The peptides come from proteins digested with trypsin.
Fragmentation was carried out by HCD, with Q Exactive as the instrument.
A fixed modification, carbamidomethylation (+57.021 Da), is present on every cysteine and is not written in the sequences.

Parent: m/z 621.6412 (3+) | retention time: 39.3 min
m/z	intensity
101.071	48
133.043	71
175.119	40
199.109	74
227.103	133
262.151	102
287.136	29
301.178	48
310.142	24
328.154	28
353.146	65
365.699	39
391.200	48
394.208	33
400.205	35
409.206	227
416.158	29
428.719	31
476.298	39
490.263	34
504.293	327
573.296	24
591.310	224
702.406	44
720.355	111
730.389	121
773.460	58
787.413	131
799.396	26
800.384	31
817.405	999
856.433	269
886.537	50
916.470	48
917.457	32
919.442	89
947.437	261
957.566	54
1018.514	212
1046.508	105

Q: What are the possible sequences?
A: RYALPEGCVPETVESR (confidence 0.99)

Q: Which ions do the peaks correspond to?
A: 133.043 [immonium C(cam)] | 175.119 [y1+] | 199.109 [int. PE-CO] | 227.103 [int. PE] | 262.151 [y2+] | 301.178 [b5++] | 365.699 [b6++] | 391.200 [y3+] | 394.208 [b7++] | 400.205 [y7-H2O++] | 409.206 [y7++] | 476.298 [a4+] | 490.263 [y4+] | 504.293 [b4+] | 573.296 [y5-H2O+] | 591.310 [y5+] | 720.355 [y6+] | 730.389 [b6+] | 787.413 [b7+] | 799.396 [y7-H2O+] | 800.384 [y7-NH3+] | 817.405 [y7+] | 916.470 [y8+] | 919.442 [a8+] | 947.437 [b8+] | 1018.514 [a9+] | 1046.508 [b9+]